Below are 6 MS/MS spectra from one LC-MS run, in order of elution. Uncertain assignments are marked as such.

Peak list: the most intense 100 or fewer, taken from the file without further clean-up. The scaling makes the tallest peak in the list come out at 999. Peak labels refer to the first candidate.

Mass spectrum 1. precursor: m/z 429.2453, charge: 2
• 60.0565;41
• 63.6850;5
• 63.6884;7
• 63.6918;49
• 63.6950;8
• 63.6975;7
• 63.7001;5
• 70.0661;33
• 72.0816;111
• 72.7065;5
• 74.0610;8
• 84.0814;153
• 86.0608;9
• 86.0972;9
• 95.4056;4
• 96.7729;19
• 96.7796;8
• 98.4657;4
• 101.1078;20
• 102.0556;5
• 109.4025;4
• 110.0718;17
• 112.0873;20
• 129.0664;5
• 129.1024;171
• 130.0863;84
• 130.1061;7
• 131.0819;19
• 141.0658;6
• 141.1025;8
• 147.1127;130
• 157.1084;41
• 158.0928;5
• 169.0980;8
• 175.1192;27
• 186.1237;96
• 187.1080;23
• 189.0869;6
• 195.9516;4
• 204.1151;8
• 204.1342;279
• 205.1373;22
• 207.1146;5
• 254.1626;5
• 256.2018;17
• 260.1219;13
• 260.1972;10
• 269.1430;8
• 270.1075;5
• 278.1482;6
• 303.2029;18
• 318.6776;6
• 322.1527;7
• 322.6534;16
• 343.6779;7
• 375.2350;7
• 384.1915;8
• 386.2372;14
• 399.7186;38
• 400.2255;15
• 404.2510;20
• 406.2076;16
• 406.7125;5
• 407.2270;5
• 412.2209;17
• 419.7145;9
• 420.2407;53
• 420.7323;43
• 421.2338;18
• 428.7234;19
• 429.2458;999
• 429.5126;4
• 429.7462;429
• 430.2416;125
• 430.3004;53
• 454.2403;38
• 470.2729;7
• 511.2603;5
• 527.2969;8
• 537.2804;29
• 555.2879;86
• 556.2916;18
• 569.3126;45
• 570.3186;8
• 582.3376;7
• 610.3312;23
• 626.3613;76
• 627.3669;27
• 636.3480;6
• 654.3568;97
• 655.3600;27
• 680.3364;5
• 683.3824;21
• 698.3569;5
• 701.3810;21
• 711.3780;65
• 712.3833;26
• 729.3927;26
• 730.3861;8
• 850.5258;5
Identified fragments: 70.0661 Imm-P, 72.0816 Imm-V, 74.0610 Imm-T, 84.0814 Imm-K-NH3, 101.1078 Imm-K, 102.0556 Imm-E, 112.0873 Imm-R-NH3, 129.1024 y(1)-H2O, 130.0863 y(1)-NH3, 130.1061 y(1)-H2O+i, 141.1025 internal PA-CO, 147.1127 y(1), 169.0980 internal PA, 186.1237 y(2)-H2O, 187.1080 y(2)-NH3, 204.1342 y(2), 205.1373 y(2)+i, 254.1626 b(2), 269.1430 b(5)-H2O²⁺, 278.1482 b(5)²⁺, 303.2029 y(3), 318.6776 b(6)-H2O²⁺, 386.2372 y(4)-H2O, 404.2510 y(4), 420.2407 precursor-H2O²⁺, 420.7323 precursor-NH3²⁺, 421.2338 precursor-NH3²⁺+i, 429.2458 precursor²⁺, 429.7462 precursor²⁺+i, 454.2403 b(4), 527.2969 a(5), 537.2804 b(5)-H2O, 555.2879 b(5), 556.2916 b(5)+i, 626.3613 a(6), 627.3669 a(6)+i, 636.3480 b(6)-H2O, 654.3568 b(6), 655.3600 b(6)+i, 683.3824 a(7), 701.3810 y(7), 711.3780 b(7), 712.3833 b(7)+i
What it could be:
1) RPAETVGK, probability 99%
Formula: C36H64N12O12 | Explained intensity: 79% | Bond coverage: 6 of 7 | Precursor neutral mass: 856.476 Da | Residues whose order the peaks leave open: A3-E4

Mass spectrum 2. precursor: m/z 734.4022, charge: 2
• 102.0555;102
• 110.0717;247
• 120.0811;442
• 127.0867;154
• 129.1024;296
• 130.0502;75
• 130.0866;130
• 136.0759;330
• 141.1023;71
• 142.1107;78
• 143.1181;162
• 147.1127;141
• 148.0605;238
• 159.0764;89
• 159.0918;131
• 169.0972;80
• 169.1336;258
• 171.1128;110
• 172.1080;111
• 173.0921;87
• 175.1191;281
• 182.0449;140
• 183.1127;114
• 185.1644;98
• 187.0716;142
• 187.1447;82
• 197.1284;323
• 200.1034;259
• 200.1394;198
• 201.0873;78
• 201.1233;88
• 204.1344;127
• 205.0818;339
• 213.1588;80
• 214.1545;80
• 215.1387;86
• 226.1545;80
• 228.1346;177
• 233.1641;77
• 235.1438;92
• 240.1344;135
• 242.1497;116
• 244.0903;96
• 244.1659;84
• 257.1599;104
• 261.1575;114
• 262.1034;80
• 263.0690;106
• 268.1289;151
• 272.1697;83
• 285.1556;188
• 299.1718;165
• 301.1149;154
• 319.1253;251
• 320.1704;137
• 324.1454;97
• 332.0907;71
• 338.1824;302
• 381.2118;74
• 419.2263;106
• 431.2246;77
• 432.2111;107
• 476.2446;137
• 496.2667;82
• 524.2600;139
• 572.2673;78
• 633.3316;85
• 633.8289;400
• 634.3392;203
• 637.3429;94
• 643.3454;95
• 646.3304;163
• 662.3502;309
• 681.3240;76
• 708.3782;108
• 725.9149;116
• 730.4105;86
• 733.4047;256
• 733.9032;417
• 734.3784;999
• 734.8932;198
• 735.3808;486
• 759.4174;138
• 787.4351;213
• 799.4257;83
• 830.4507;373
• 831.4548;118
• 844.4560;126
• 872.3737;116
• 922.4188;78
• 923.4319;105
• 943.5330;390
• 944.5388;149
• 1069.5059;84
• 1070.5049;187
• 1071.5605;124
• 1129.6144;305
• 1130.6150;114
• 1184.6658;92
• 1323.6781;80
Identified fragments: 110.0717 Imm-H, 159.0918 Imm-W, 175.1191 y(1), 183.1127 b(2)-H2O, 201.1233 b(2), 320.1704 b(3)-H2O, 338.1824 b(3), 496.2667 a(4), 524.2600 b(4), 633.8289 y(10)²⁺, 637.3429 b(5), 646.3304 y(5), 708.3782 b(6), 759.4174 y(6), 830.4507 y(7), 831.4548 y(7)+i, 943.5330 y(8), 944.5388 y(8)+i, 1129.6144 y(9), 1130.6150 y(9)+i
What it could be:
1) LSHWLALTQNQR via the M+1 peak, probability 99%
Formula: C65H103N21O18 | Explained intensity: 24% | Bond coverage: 7 of 11 | Precursor neutral mass: 1466.790 Da (M+1 peak) | Residues whose order the peaks leave open: L1-S2, T8-Q11

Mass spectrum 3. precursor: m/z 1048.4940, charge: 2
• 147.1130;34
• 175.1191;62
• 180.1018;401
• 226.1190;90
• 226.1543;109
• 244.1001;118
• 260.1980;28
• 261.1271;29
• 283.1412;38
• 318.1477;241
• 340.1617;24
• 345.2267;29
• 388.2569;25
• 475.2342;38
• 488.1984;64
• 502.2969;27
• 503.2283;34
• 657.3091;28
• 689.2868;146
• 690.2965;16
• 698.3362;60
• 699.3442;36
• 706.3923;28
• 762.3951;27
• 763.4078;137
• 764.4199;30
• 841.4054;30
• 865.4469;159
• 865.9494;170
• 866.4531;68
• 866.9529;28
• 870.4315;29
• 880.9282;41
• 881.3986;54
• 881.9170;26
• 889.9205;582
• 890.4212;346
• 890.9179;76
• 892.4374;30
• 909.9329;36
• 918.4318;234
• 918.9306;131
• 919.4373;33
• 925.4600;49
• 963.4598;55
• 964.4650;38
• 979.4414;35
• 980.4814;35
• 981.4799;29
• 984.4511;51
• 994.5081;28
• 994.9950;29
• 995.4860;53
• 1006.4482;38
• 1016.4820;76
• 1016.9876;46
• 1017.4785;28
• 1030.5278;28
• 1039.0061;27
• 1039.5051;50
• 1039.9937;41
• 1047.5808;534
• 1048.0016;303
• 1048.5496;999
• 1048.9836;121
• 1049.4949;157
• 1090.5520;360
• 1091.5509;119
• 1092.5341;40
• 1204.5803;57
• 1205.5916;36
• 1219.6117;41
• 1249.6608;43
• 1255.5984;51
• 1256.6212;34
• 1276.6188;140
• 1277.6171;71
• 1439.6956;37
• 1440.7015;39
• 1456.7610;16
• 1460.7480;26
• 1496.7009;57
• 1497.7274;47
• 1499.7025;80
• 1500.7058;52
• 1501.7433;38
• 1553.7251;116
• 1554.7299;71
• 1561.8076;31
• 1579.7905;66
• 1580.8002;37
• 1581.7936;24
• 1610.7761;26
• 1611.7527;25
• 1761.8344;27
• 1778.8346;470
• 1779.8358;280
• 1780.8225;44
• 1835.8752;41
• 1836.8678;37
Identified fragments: 147.1130 y(1), 226.1190 internal PQ, 260.1980 y(2), 283.1412 internal PQG, 318.1477 b(2), 340.1617 internal PQGG, 388.2569 y(3), 502.2969 y(4), 503.2283 internal PQGGY, 657.3091 b(6), 706.3923 y(6), 763.4078 y(7), 841.4054 y(16)²⁺, 880.9282 y(17)-H2O²⁺, 881.3986 y(17)-NH3²⁺, 889.9205 y(17)²⁺, 890.4212 y(17)²⁺+i, 890.9179 y(17)²⁺+2i, 892.4374 y(8), 1006.4482 b(9), 1039.5051 precursor-H2O²⁺, 1039.9937 precursor-NH3²⁺, 1090.5520 y(10), 1091.5509 y(10)+i, 1219.6117 y(11), 1276.6188 y(12), 1277.6171 y(12)+i, 1439.6956 y(13), 1440.7015 y(13)+i, 1496.7009 y(14), 1553.7251 y(15), 1554.7299 y(15)+i, 1761.8344 y(17)-NH3, 1778.8346 y(17), 1779.8358 y(17)+i
What it could be:
1) [Carbamidomethyl]-LM[Oxidation]PQGGYGEPTEGGFNQIK, probability 70%
2) something else, probability 30%
Precursor neutral mass: 2094.973 Da

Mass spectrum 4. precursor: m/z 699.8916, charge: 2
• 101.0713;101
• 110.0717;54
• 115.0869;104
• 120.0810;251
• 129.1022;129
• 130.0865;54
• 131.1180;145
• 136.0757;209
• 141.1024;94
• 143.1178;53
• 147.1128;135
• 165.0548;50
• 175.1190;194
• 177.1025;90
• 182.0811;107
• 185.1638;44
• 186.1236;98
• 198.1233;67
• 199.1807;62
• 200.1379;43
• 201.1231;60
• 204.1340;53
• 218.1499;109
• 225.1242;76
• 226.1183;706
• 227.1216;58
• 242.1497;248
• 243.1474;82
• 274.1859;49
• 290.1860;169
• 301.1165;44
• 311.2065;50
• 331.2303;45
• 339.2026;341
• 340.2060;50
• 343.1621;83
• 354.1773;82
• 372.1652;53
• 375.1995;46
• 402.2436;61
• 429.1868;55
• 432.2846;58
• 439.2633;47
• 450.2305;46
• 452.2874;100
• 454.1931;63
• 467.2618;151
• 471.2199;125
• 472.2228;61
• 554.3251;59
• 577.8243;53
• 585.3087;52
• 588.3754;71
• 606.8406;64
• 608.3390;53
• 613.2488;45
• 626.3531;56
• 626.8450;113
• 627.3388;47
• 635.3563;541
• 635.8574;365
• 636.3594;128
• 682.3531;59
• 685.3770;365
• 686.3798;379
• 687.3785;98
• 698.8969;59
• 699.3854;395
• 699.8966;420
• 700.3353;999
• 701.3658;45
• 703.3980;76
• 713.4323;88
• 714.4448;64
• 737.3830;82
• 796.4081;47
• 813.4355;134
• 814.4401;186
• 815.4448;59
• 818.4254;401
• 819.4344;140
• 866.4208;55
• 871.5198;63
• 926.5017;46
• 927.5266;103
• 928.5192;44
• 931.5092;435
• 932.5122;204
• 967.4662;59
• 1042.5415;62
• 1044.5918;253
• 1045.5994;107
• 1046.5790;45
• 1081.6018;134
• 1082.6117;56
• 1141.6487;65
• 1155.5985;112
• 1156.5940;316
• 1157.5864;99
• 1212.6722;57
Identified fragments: -
What it could be: unknown
Precursor neutral mass: 1397.769 Da

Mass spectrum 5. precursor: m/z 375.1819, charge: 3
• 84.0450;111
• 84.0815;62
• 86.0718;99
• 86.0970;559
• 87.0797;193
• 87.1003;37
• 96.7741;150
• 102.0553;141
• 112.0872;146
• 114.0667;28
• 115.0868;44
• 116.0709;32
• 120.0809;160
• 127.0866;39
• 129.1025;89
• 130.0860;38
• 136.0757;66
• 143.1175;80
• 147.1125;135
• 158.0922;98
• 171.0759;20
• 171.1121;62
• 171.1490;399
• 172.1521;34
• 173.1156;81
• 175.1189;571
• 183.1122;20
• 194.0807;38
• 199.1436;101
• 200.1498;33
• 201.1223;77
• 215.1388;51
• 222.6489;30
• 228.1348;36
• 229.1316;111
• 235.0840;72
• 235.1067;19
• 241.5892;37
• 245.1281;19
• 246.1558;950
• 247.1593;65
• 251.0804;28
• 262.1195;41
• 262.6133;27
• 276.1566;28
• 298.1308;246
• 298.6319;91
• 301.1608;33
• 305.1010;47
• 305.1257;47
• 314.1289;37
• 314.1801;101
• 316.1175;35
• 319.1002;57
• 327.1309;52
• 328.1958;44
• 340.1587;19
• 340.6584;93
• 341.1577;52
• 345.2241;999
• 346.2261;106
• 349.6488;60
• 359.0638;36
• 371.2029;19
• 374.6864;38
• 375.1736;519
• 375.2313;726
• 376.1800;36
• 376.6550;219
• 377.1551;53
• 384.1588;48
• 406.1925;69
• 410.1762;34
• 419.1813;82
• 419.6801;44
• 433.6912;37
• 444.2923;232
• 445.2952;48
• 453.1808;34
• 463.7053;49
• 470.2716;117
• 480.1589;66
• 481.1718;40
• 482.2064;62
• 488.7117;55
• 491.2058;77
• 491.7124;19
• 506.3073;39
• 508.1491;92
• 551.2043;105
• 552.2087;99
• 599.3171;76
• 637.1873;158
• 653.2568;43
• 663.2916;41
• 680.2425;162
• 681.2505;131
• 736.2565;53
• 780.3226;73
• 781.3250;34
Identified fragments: 84.0450 Imm-E-H2O, 86.0970 Imm-L/I, 87.1003 Imm-L/I+i, 102.0553 Imm-E, 112.0872 Imm-R-NH3, 143.1175 internal VA-CO, 158.0922 y(1)-NH3, 171.1121 internal VA, 171.1490 a(2), 172.1521 a(2)+i, 173.1156 y(3)²⁺, 175.1189 y(1), 199.1436 b(2), 222.6489 y(4)²⁺, 229.1316 y(2)-NH3, 246.1558 y(2), 247.1593 y(2)+i, 314.1801 y(6)-NH3²⁺, 328.1958 y(3)-NH3, 345.2241 y(3), 346.2261 y(3)+i, 444.2923 y(4), 445.2952 y(4)+i, 551.2043 b(5), 680.2425 b(6), 681.2505 b(6)+i
What it could be:
1) VVDLAEVVAR and an iron(III) ion in place of three protons (+52.911 Da), position not fixed by the fragments, probability 90%
Precursor neutral mass: 1122.524 Da

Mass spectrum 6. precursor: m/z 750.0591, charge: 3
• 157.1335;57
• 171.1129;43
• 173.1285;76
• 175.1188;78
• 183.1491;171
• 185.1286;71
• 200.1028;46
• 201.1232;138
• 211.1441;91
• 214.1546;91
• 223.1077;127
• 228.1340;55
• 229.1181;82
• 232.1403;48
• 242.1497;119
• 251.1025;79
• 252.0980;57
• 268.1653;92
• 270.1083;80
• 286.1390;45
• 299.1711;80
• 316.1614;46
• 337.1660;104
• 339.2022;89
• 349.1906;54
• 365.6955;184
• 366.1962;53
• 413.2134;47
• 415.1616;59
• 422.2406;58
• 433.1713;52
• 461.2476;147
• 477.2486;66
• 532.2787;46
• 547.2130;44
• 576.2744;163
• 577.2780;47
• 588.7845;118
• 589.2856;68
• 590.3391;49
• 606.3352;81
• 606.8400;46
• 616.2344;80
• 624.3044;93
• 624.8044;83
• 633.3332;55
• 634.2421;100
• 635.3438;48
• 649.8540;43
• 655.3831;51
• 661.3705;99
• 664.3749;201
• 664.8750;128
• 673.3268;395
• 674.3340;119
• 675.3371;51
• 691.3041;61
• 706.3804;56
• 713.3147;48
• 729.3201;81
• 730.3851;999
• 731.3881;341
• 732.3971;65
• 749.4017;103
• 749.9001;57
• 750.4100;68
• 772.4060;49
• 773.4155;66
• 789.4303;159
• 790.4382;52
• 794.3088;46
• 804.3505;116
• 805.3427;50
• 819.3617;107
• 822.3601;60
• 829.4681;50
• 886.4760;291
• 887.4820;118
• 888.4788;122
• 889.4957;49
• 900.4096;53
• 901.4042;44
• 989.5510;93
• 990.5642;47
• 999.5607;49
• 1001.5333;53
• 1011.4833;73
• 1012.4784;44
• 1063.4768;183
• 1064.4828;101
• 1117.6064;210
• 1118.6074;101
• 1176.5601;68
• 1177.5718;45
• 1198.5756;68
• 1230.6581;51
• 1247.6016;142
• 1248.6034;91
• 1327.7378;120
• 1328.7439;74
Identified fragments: 242.1497 internal IGA, 268.1653 internal PIG, 270.1083 b(2)-H2O, 299.1711 internal VQA, 339.2022 internal PIGA, 349.1906 y(3), 433.1713 b(3)-H2O, 477.2486 y(4), 547.2130 b(4)-H2O, 590.3391 y(5), 634.2421 b(5)-H2O, 661.3705 y(6), 664.3749 y(13)²⁺, 664.8750 y(13)²⁺+i, 772.4060 y(7)-NH3, 789.4303 y(7), 790.4382 y(7)+i, 804.3505 b(7)-H2O, 805.3427 b(7)-NH3, 822.3601 b(7), 989.5510 y(9), 1117.6064 y(11), 1118.6074 y(11)+i, 1327.7378 y(13), 1328.7439 y(13)+i
What it could be:
1) [Carbamidomethyl]-ETYNSLGVPIGATVQAIQAMK, probability 60%
2) E[Carbamidomethyl]TYNSLGVPIGATVQAIQAMK, probability 10%
3) something else, probability 30%
Precursor neutral mass: 2247.155 Da

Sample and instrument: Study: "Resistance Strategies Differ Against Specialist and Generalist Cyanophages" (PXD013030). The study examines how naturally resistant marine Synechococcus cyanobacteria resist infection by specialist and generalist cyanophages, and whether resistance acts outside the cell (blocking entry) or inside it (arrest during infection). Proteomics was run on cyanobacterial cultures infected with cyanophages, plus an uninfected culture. Sample conditions: organism: Synechococcus; treatment: cyanophage infection. The digestion used trypsin. These are HCD spectra acquired on Q Exactive.